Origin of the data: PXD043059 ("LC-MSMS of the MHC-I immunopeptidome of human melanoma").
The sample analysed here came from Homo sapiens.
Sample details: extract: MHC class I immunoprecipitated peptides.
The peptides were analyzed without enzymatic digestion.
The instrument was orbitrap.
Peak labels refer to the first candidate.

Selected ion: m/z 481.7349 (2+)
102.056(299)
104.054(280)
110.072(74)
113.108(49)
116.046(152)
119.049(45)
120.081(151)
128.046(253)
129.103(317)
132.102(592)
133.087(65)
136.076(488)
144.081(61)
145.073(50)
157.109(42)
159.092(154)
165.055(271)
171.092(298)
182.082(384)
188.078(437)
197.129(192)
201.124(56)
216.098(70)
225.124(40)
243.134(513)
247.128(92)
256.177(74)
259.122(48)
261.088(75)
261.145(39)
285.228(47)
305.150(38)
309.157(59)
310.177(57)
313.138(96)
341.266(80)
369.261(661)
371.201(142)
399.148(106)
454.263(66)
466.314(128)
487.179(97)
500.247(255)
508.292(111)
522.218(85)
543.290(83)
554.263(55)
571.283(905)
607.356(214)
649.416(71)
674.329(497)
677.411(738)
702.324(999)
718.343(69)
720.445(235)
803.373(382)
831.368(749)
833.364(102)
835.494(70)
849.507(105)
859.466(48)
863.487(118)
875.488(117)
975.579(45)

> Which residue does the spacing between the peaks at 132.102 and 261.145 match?
The gap is 129.043, which matches glutamate (E), residue mass 129.043.

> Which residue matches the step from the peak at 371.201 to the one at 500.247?
They sit 129.046 apart, and that matches glutamate (E) (residue mass 129.043).

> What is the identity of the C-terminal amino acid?
Leucine or isoleucine, i.e. L/I.

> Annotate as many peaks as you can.
102.056 immonium E
104.054 immonium M
132.102 y1
243.134 y2-H2O
256.177 b2
261.145 y2
371.201 b3
500.247 b4
543.290 a5
554.263 b5-NH3
571.283 b5
674.329 a6
702.324 b6
803.373 a7
831.368 b7

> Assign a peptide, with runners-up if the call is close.
  RVDEAMEL (confidence 99%)

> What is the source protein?
E3 ubiquitin-protein ligase UBR5 (UBR5, O95071), residues 2441 to 2448.

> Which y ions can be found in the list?
y1 and y2.

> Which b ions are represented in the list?
b2, b3, b4, b5, b6 and b7.

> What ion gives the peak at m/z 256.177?
m/z 256.177 is labelled b2, which refers to the first 2 residues (RV), charge 1+.